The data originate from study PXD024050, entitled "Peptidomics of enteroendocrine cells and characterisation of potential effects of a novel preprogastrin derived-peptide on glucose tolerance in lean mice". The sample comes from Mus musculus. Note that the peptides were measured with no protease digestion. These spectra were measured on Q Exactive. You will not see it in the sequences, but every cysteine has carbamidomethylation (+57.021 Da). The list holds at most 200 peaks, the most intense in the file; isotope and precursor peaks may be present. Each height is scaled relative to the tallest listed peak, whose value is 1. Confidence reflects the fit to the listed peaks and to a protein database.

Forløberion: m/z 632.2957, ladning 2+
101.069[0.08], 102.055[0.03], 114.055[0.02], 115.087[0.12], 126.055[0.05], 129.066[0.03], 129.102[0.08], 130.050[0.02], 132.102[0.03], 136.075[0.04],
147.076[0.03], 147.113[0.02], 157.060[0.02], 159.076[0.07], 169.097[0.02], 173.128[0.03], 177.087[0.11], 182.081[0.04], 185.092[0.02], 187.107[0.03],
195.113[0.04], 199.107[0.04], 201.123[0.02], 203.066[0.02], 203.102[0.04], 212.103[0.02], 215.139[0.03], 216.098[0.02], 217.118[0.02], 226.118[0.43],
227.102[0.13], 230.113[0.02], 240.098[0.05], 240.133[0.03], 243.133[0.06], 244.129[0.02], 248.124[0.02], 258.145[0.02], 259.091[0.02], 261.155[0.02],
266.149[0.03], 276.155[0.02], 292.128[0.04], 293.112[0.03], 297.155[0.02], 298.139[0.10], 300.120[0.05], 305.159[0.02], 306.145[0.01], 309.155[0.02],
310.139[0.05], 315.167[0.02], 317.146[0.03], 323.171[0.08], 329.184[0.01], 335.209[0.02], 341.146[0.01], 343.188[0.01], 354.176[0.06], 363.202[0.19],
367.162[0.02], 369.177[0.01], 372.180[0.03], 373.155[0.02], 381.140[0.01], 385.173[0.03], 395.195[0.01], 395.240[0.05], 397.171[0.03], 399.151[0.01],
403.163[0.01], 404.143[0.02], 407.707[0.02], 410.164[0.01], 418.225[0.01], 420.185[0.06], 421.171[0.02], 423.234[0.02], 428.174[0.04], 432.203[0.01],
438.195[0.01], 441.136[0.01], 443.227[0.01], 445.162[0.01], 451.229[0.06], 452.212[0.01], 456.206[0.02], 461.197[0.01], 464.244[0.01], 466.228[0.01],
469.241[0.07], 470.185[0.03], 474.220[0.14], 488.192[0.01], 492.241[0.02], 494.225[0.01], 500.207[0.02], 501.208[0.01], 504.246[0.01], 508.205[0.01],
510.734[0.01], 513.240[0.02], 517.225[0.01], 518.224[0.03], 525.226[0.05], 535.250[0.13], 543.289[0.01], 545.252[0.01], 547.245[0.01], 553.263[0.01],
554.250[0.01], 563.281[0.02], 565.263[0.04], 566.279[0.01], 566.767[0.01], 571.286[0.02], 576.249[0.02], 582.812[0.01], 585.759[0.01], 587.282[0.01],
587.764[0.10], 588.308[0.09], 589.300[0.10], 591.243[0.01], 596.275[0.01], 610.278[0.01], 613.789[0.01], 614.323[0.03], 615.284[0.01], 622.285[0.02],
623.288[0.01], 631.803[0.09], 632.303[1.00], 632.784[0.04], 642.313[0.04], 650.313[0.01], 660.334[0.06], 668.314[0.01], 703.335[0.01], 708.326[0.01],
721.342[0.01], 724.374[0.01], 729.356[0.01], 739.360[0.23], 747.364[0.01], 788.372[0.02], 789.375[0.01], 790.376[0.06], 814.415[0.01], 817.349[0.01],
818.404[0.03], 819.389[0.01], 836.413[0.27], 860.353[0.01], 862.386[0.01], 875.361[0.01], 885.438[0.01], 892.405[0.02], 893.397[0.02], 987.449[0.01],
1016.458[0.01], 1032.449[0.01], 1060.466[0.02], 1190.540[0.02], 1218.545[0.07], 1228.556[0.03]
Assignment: SDPQPPPAPEASA (confidence 99%)
Modifications: none
Formula: C54H82N14O21
Calculated monoisotopic mass: 1262.5779 Da
Mass error: -0.8 ppm
Protein: Synaptic vesicle membrane protein VAT-1 homolog (Vat1, Q62465)
Location: 42-54
Order not shown by the fragments: S1-D2, P9-E10, S12-A13
What each peak is:
836.413 y9
739.360 y8
363.202 int PPPA
474.220 y5
177.087 y2
298.139 int APE
589.300 int PPPAPE
323.171 int PQP
101.069 Imm-Q
159.076 y2-H2O
790.376 b8
300.120 b3
525.226 b5
642.313 y7
428.174 b4
266.149 int PPA
102.055 Imm-E
818.404 y9-H2O
385.173 int PEAS
230.113 y3-H2O
563.281 int PPAPEA
456.206 y5-H2O
203.066 b2
492.241 int PPAPE
622.285 b6
248.124 y3
545.252 y6
1016.458 b10
369.177 int APEA
438.195 int DPQP
721.342 y8-H2O
410.164 b4-H2O
341.146 int DPQ
553.263 int PAPEAS
395.195 int PAPE
508.205 b5-NH3
466.228 int PAPEA
623.288 b6 M+1